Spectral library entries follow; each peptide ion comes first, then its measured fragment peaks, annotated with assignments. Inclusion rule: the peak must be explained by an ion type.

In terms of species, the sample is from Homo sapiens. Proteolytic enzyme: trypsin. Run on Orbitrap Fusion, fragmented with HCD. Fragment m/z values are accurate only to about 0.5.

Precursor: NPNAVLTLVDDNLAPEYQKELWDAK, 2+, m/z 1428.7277
picco 212.17 int. 28 [b2]
picco 218.16 int. 25 [y2]
picco 380.14 int. 33 [b4-NH3]
picco 397.23 int. 65 [b4]
picco 468.26 int. 20 [a5]
picco 479.23 int. 62 [b5-NH3]
picco 496.21 int. 100 [b5]
picco 497.18 int. 20 [b5 iso1]
picco 519.32 int. 26 [y4]
picco 592.30 int. 28 [b6-NH3]
picco 609.35 int. 45 [b6]
picco 632.34 int. 25 [y5]
picco 692.40 int. 29 [b7-H2O]
picco 693.45 int. 40 [b7-NH3]
picco 710.39 int. 30 [b7]
picco 805.49 int. 27 [b8-H2O]
picco 823.46 int. 30 [b8]
picco 889.49 int. 30 [y7]
picco 922.64 int. 23 [b9]
picco 1180.54 int. 19 [y9]
picco 1406.77 int. 94 [y11]
picco 1407.73 int. 61 [y11 iso1]
picco 1477.86 int. 31 [y12]
Confidence in the match: 0.99

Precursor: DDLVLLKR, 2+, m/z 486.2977
picco 157.12 int. 21 [y1-H2O]
picco 175.16 int. 49 [y1]
picco 203.17 int. 13 [a2]
picco 213.19 int. 11 [b2-H2O]
picco 231.17 int. 24 [b2]
picco 344.17 int. 41 [b3]
picco 371.42 int. 23 [y6++]
picco 416.34 int. 33 [y3]
picco 529.44 int. 100 [y4]
picco 530.42 int. 31 [y4 iso1]
picco 628.50 int. 69 [y5]
picco 629.49 int. 22 [y5 iso1]
picco 741.52 int. 13 [y6]
Confidence in the match: 0.99

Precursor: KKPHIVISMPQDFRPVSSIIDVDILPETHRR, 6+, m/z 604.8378
picco 129.12 int. 7 [b2++]
picco 175.13 int. 11 [y1]
picco 229.13 int. 12 [a2]
picco 398.43 int. 21 [y6++]
picco 409.05 int. 7 [b7++]
picco 452.49 int. 11 [b8++]
picco 454.97 int. 17 [y7++]
picco 511.53 int. 46 [y8++]
picco 518.04 int. 21 [b9++]
picco 569.08 int. 65 [y4 or y9++]
picco 618.59 int. 46 [y10++]
picco 676.14 int. 100 [y11++]
picco 732.61 int. 31 [y12++]
picco 778.44 int. 14 [y6-NH3]
picco 795.49 int. 9 [y6]
picco 972.24 int. 6 [b17-H2O++]
picco 1015.79 int. 31 [b18-H2O++]
picco 1024.82 int. 22 [b18++]
picco 1034.61 int. 13 [b9]
Confidence in the match: 0.99